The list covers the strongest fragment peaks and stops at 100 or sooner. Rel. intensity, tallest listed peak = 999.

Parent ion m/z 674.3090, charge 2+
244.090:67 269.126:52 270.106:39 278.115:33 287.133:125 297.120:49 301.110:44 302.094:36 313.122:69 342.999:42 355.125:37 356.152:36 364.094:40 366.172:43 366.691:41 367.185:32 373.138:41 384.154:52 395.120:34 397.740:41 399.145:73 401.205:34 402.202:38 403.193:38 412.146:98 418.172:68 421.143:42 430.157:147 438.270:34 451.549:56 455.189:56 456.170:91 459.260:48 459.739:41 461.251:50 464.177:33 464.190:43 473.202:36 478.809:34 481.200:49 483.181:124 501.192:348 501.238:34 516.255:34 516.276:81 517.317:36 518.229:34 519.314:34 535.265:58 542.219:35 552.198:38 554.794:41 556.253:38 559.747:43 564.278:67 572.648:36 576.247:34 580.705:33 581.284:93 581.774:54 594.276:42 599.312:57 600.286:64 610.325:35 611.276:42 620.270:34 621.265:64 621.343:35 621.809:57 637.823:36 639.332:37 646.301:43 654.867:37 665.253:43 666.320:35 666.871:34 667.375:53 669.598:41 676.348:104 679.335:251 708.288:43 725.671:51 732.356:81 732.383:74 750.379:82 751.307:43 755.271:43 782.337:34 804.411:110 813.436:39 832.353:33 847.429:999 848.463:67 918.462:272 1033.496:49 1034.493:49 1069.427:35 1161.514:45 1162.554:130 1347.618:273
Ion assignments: 459.26: y4+ | 516.28: y5+ +G | 679.34: y6+ +Y | 750.38: y7+ +A | 847.43: y8+ +P | 918.46: y9+ +A | 459.74: y9++ | 1033.50: y10+ +D | 581.28: y12++ +GA | 244.09: b3+ +GEG | 430.16: b5+ +AD | 501.19: b6+ +A | 832.35: b9+ +PAY | 732.36: y7-H2O+ | 366.69: y7-H2O++ | 367.19: y7-NH3++ | 297.12: b4-H2O+ | 412.15: b5-H2O+ | 483.18: b6-H2O+ | 473.20: a6+ | 1347.62: precursor+ | 373.14: int. EGAD | 1034.49: y10+ isotope
Sequences that fit: {"GEGADAPAYGSQKP": "99%"}
Mods: none; Calculated mass: 1346.6103 Da; Intensity explained: 47%; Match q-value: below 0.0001; Protein: Cytochrome c-type biogenesis protein CcmE (ccmE, B8H1L5); Location: 149-162; Observed mass: 1346.603 Da; Stretches of unproven order: G1-E2, S11-P14

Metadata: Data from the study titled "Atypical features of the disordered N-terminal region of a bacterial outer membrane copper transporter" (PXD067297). The biological material was derived from Caulobacter vibrioides NA1000. Proteolysis: trypsin. Spectra were acquired on timsTOF Pro.